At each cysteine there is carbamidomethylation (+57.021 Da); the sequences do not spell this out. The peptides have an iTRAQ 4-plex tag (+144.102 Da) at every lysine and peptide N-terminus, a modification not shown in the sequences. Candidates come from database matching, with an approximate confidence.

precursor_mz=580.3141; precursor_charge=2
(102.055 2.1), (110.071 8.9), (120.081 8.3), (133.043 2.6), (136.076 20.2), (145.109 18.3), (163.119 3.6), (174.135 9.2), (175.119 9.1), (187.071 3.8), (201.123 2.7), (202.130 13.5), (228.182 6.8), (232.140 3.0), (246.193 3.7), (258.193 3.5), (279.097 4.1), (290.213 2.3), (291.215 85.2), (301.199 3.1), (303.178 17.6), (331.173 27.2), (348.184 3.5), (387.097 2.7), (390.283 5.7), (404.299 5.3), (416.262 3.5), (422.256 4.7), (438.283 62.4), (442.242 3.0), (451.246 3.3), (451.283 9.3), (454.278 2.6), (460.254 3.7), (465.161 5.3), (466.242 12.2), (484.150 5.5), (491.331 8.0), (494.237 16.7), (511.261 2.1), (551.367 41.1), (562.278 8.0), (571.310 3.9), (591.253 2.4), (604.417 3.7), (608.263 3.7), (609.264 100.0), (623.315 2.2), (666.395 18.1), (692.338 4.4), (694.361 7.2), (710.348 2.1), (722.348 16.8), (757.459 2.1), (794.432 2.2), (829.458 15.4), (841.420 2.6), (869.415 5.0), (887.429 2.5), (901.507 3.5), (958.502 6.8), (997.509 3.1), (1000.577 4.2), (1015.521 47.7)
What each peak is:
ion	m/z
y1	291.215
y2	438.283
y3	551.367
y4	666.395
y5	829.458
y6	958.502
b1	202.130
b2	331.173
b3	494.237
b4	609.264
b5	722.348
b6	869.415
b4-H2O	591.253
a1	174.135
a2	303.178
a3	466.242
a6	841.420
parent-H2O^2+	571.310
internal YD	279.097
imm E	102.055
imm F	120.081
imm Y	136.076
whole tag	145.109
Proposed sequence: GEYDIFK - 99%
Modified residues: only the fixed ones | Molecular formula: C49[13C]6H82N10[15N]2O15 | Calculated mass: 1158.6165 Da | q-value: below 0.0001

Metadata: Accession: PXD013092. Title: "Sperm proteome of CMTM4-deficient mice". Sample organism: Mus musculus. Recorded for this sample: material: sperm; itraq mix: Cmtm4 knockout and wild type. Cleaved with trypsin. Measured on Q Exactive.